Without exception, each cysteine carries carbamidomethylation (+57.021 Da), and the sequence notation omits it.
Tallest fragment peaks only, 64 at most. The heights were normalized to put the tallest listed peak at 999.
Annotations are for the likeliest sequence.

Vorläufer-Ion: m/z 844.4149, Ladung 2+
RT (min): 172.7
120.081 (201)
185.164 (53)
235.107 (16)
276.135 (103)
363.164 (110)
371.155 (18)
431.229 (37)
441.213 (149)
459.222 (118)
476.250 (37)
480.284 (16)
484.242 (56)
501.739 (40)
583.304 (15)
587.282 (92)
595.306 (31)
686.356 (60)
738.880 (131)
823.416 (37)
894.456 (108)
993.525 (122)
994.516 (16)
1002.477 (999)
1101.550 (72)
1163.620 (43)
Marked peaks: 1002.477 -> y9 | 501.739 -> y9(2+) | 1101.550 -> y10 +V | 459.222 -> b4 | 587.282 -> b5 +Q | 686.356 -> b6 +V | 441.213 -> b4-H2O | 994.516 -> b9-H2O | 431.229 -> a4 | 235.107 -> SF internal | 276.135 -> FQ internal | 363.164 -> SFQ internal | 476.250 -> ISFQ internal | 120.081 -> imm. F
Suggested sequence: (pyro)-QISFQVPQTNAMGQR 0.60
Observed mass: 1686.815 Da

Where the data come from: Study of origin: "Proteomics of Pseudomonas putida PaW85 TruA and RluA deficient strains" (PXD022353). Taxon: Pseudomonas putida KT2440. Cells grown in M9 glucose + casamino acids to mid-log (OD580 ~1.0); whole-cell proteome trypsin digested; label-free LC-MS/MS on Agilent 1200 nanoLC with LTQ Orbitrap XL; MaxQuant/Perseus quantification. The peptides result from digestion with trypsin. The instrument in this experiment was LTQ Orbitrap XL.